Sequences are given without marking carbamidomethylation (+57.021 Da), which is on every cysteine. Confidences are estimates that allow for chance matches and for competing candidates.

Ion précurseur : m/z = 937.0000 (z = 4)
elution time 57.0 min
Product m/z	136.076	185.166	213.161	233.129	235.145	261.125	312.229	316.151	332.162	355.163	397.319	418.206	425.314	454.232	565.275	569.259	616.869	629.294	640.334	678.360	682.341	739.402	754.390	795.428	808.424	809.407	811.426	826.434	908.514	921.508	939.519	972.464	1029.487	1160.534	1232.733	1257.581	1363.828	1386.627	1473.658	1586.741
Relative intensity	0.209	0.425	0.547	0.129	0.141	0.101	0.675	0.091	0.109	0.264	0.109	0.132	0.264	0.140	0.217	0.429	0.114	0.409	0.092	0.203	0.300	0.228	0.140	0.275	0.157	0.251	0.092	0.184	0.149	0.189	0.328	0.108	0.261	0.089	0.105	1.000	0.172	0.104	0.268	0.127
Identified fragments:
mz,ion
136.076,imm(Y)
185.166,a2
213.161,b2
312.229,b3
316.151,internal-EVS
355.163,internal-PEQ
397.319,a4
418.206,y3
425.314,b4
454.232,internal-PEQV
565.275,y4
569.259,internal-PEQVD
616.869,b12-H2O^2+
629.294,y10^2+
640.334,internal-PGKVEE
678.360,y5
682.341,internal-PEQVDI
809.407,y6
972.464,y7
1029.487,y8
1160.534,y9
1232.733,b12-H2O
1257.581,y10
1363.828,b13
1386.627,y11
1473.658,y12
1586.741,y13
First choice: IVVIPGKVEEVSLPEQVDIIISEPMGYMLFNER at M+1
ID confidence: probable
Alternatives: none in contention
Mods: none
Elemental formula: C170H275N39O51S2
Matched intensity: 76%

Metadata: This one is from Homo sapiens. The protease used was trypsin. The spectra were recorded with HCD fragmentation.